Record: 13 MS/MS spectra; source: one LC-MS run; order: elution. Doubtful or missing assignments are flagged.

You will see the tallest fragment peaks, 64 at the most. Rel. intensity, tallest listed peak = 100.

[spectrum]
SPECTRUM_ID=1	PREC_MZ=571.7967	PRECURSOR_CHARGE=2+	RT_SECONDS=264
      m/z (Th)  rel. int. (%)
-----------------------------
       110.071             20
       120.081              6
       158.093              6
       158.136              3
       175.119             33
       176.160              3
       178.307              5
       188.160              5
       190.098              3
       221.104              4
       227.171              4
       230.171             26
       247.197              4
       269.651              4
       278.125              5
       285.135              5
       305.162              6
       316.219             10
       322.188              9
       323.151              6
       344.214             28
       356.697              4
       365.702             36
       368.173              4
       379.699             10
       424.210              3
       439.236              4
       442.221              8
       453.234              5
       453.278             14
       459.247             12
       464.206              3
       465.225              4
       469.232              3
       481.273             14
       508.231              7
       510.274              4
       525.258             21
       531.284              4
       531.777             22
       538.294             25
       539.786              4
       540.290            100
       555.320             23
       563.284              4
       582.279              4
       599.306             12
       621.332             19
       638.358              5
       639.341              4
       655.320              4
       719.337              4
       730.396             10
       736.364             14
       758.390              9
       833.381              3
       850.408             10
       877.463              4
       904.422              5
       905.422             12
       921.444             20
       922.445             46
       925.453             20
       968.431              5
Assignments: none made
Top hit: no reliable match
Neutral mass: 1141.579 Da

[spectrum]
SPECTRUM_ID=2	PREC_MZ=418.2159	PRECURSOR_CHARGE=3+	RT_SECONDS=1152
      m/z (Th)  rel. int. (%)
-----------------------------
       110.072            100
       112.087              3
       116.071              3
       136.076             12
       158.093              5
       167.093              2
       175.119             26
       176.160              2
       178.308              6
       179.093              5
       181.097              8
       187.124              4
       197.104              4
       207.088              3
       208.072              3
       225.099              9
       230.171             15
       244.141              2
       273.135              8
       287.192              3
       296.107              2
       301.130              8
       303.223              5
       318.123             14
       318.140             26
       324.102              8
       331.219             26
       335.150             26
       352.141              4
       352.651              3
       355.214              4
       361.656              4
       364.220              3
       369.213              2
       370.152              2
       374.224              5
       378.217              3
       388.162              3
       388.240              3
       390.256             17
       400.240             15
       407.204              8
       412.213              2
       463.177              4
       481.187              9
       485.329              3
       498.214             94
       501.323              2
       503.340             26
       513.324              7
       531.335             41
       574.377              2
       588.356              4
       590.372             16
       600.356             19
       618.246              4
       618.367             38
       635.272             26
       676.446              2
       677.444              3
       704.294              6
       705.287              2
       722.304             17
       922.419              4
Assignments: none made
Top hit: unassigned
Neutral mass: 1251.626 Da

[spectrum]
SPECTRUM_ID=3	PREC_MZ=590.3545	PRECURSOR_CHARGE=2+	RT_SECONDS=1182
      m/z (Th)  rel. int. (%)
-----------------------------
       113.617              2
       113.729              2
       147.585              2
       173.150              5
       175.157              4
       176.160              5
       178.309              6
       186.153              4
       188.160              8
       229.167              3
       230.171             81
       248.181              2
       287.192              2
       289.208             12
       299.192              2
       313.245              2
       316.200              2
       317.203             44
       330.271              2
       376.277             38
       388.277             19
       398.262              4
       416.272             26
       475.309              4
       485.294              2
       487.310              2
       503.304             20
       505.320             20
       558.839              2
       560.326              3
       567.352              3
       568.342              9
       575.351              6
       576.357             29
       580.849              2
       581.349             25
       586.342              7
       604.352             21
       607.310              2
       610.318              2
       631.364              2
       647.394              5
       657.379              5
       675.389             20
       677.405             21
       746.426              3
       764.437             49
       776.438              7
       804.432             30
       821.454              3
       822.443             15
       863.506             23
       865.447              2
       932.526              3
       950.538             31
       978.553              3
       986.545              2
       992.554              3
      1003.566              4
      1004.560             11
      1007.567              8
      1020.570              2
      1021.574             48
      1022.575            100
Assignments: whole tag 230.17 | a1 289.21 | b1 317.20 | y1 376.28 | y2-H2O 487.31 | y2 505.32 | y3 576.36 | parent-H2O++ 581.35 | b4-H2O 586.34 | b4 604.35 | a5 647.39 | b5-H2O 657.38 | b5 675.39 | a6 776.44 | b6 804.43 | y6 863.51
Top hit: (tmt)-SSLSAEK(tmt) (confidence 25%); alternatively (tmt)-SSISAEK(tmt) (confidence 10%)
Neutral mass: 1178.694 Da

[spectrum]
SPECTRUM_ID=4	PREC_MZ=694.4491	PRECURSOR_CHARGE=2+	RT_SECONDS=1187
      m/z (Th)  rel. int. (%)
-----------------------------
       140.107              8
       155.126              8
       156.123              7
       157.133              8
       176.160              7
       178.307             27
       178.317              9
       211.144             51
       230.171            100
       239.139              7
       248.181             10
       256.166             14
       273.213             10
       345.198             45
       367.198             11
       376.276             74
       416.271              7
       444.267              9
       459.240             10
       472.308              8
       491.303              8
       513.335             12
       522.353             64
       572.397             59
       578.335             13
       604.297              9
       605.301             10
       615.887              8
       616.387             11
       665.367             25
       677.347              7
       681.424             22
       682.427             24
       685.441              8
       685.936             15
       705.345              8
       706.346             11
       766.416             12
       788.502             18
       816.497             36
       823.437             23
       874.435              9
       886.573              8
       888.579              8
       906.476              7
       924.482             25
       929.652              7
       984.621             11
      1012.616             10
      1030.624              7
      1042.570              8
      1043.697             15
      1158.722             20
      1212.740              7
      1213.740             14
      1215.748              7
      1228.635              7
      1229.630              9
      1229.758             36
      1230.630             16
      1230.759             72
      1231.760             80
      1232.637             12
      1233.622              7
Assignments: none made
Top hit: unknown
Neutral mass: 1386.884 Da

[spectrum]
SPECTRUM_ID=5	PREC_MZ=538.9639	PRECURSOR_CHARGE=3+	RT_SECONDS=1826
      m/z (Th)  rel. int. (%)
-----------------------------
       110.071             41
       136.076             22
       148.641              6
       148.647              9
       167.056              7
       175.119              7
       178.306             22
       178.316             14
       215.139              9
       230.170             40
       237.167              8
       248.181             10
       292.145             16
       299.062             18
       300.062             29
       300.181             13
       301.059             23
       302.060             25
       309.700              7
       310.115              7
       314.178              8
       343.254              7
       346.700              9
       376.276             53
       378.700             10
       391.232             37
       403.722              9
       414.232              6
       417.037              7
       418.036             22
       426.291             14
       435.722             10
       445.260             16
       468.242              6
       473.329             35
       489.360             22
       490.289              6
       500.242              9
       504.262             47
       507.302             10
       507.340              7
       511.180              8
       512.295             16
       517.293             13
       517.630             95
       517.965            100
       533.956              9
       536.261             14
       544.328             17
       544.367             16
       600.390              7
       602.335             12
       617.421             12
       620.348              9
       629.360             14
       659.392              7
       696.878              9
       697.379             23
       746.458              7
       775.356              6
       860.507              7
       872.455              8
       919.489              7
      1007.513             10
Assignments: imm(Y) 136.08 | whole tag 230.17 | y2++ 237.17 | y1 376.28 | y5++ 403.72 | y2 473.33 | parent-CH4SO+++ 517.63 | parent-CH4SO+++ 13C 517.97 | b6++ 536.26 | y3 544.37 | b3-NH3 629.36 | y4 659.39 | b6-CH4SO 1007.51
Top hit: (tmt)-RPYYM(ox)DAPK(tmt) (confidence 65%)
Neutral mass: 1613.870 Da

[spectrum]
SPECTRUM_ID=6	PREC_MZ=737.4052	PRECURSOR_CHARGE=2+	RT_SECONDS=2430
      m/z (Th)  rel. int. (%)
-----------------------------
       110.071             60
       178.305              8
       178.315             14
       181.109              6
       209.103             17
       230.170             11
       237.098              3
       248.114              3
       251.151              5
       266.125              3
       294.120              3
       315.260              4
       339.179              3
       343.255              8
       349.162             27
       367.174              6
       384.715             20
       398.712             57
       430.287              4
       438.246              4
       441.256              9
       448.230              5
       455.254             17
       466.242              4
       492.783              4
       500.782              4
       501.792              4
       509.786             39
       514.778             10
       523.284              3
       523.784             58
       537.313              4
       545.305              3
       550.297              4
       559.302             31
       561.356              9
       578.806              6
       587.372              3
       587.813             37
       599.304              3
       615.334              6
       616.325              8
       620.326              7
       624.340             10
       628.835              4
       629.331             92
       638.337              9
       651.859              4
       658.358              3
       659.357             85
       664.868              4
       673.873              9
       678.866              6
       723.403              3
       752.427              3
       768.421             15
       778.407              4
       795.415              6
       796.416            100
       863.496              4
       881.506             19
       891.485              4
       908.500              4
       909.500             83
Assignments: none made
Top hit: unassigned
Neutral mass: 1472.796 Da

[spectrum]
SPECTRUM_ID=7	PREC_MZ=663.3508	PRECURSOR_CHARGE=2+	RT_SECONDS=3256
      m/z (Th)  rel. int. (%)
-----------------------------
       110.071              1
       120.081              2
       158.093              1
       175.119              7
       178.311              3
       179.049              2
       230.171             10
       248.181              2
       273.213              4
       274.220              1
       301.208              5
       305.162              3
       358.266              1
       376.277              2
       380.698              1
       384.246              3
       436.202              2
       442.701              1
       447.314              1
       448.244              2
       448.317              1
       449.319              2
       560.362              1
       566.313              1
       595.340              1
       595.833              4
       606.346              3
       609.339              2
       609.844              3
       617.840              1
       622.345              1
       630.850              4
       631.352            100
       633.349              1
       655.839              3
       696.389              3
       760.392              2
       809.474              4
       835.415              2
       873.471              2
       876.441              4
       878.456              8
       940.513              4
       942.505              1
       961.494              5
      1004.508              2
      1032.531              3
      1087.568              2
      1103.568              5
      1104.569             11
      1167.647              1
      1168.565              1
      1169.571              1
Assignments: none made
Top hit: no peptide assigned
Neutral mass: 1324.687 Da

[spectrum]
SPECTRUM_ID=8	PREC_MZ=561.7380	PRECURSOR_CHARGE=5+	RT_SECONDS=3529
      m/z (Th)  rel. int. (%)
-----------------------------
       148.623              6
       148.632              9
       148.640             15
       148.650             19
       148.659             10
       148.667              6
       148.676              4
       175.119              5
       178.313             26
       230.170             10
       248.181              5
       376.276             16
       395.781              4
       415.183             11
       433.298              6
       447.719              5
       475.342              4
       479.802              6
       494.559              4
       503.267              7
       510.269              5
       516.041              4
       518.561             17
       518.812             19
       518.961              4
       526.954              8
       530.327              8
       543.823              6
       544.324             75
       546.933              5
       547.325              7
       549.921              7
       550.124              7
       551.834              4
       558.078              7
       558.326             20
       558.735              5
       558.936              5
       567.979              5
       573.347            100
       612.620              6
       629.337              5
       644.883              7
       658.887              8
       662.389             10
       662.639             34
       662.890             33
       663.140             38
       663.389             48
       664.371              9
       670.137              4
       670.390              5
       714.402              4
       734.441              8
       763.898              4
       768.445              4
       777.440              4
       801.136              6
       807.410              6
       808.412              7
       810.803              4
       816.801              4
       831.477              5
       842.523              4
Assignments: none made
Top hit: no peptide assigned
Neutral mass: 2803.654 Da

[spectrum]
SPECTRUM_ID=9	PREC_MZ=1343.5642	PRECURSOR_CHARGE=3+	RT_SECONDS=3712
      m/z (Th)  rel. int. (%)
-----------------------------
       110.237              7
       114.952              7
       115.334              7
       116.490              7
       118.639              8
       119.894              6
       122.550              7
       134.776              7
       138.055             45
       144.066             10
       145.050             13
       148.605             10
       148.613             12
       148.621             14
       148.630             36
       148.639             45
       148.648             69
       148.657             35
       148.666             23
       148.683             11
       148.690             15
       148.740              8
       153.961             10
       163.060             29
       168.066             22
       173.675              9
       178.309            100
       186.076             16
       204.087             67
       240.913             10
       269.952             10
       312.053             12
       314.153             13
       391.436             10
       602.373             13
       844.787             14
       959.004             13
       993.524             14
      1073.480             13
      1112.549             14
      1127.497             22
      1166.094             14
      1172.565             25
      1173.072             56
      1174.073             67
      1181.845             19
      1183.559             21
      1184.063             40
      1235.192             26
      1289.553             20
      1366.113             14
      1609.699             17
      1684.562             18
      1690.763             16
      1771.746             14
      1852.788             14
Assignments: none made
Top hit: no reliable match
Neutral mass: 4027.671 Da

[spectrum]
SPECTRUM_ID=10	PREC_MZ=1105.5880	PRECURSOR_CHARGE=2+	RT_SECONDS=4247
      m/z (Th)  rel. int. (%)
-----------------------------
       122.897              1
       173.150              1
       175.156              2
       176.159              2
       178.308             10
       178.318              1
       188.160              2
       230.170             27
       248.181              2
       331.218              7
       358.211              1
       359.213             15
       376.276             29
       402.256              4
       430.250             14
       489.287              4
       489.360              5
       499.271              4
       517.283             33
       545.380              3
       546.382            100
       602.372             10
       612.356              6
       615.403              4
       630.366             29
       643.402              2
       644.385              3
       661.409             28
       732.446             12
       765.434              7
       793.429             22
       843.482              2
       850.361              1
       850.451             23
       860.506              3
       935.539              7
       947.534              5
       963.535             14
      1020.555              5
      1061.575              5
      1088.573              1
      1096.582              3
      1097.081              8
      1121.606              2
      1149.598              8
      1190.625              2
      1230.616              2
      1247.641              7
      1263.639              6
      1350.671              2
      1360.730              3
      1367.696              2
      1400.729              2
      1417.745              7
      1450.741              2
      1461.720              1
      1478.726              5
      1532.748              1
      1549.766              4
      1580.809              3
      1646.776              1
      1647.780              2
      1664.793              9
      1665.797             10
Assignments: none made
Top hit: unassigned
Neutral mass: 2209.161 Da

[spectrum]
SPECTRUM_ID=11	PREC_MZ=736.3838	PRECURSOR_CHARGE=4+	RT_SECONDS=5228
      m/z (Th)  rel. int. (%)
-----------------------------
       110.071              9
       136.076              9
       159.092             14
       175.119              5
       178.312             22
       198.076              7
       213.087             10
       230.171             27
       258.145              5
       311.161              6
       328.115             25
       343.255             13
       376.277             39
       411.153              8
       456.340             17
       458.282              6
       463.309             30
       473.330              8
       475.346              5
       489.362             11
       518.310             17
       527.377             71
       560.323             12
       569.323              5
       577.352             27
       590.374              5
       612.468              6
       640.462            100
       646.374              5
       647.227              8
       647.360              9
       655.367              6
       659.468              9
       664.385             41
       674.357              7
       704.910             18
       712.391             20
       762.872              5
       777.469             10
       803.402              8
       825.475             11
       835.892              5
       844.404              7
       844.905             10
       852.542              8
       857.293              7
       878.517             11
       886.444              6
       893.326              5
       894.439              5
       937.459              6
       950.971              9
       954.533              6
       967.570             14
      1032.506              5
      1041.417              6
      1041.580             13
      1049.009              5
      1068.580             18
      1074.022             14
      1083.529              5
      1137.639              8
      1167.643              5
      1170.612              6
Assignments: none made
Top hit: no reliable match
Neutral mass: 2941.506 Da

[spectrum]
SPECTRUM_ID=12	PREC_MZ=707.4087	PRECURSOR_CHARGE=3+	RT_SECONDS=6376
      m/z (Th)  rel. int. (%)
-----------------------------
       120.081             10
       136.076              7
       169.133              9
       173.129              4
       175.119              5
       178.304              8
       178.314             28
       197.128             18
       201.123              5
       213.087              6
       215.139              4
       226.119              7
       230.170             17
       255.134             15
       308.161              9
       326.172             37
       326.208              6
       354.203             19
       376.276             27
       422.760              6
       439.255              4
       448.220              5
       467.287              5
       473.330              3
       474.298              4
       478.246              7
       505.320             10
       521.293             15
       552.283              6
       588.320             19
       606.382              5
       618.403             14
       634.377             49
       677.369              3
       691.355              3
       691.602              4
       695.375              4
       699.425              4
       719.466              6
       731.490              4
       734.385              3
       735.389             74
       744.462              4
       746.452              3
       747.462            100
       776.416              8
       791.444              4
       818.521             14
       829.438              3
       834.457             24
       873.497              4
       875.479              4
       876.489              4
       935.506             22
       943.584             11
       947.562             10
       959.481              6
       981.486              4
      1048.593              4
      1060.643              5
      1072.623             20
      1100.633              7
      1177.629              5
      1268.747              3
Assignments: none made
Top hit: no reliable match
Neutral mass: 2119.204 Da

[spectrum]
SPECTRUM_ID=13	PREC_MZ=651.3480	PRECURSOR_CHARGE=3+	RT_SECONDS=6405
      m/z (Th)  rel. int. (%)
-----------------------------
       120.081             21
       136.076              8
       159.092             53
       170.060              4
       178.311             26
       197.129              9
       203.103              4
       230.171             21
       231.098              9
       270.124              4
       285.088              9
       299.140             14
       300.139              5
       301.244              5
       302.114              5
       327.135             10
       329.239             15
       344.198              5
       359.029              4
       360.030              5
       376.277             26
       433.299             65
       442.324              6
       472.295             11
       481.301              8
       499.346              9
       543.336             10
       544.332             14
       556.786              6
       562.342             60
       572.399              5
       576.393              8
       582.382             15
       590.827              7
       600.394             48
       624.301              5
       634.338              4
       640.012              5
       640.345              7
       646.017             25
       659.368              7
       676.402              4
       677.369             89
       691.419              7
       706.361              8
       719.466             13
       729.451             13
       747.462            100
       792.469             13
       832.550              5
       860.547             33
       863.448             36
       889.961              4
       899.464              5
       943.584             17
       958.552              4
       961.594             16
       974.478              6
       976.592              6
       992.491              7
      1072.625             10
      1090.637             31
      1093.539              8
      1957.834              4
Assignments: none made
Top hit: unidentified
Neutral mass: 1951.022 Da
Some peaks fit a peptide that may have been co-isolated: (tmt)-VLGTFITEWDEGK(tmt), 3+, precursor 651.70. Ions: y1 376.28 | y2 433.30 | b2 442.32 | b3 499.35 | y3 562.34 | b4 600.39 | y4 677.37 | b5 747.46 | b6 860.55 | y5 863.45 | b7 961.59 | y6 992.49 | b8 1090.64 | y7 1093.54

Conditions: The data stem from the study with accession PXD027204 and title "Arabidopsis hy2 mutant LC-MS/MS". The sample originates from Arabidopsis thaliana. The study asks how the phytochromobilin synthase gene HY2 takes part in the salt stress response of Arabidopsis. Seedlings of wild type (Col-4) and the hy2 mutant were treated with 200 mM NaCl or water (mock) for 5 h. Proteins were compared by TMT6-labelled quantitative proteomics with peptide pre-fractionation. Enzymatic digestion was performed using trypsin. Run on Orbitrap Fusion Lumos, fragmented with HCD.